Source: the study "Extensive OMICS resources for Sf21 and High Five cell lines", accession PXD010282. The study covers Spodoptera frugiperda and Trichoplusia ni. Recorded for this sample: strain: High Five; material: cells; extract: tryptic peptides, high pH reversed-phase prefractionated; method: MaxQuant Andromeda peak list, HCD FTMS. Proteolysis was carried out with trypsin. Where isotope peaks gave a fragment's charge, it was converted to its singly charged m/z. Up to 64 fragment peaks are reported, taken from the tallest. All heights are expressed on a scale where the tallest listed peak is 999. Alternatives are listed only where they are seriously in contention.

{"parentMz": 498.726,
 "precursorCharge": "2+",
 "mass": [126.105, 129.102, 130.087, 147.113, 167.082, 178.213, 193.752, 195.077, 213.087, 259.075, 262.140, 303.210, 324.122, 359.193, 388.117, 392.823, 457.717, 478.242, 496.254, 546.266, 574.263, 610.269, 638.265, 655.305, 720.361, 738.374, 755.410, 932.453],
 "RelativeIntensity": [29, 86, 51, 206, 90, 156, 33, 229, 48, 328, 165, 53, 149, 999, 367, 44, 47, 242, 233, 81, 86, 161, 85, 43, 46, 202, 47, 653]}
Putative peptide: (pyro)-QM(ox)ELHPDK
ID confidence: very strong, 99%
Other possibilities: -
PTMs: cyclisation to pyroglutamate on the N-terminus and oxidation on M2 | Molecular formula: C42H65N11O15S | Theoretical neutral mass: 995.4382 Da | Bonds covered: 6 of 7 | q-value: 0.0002 | Neutral mass: 995.437 Da | Residues the ladder does not order: Q1-M2
Fragment ions: {"129.102": "y1-H2O", "130.087": "y1-NH3", "147.113": "y1", "195.077": "b2-CH4SO", "213.087": "internal PD", "259.075": "b2", "262.140": "y2", "324.122": "b3-CH4SO", "359.193": "y3", "388.117": "b3", "478.242": "y4-H2O", "496.254": "y4", "574.263": "b5-CH4SO", "610.269": "a5", "638.265": "b5", "720.361": "y6-H2O", "738.374": "y6"}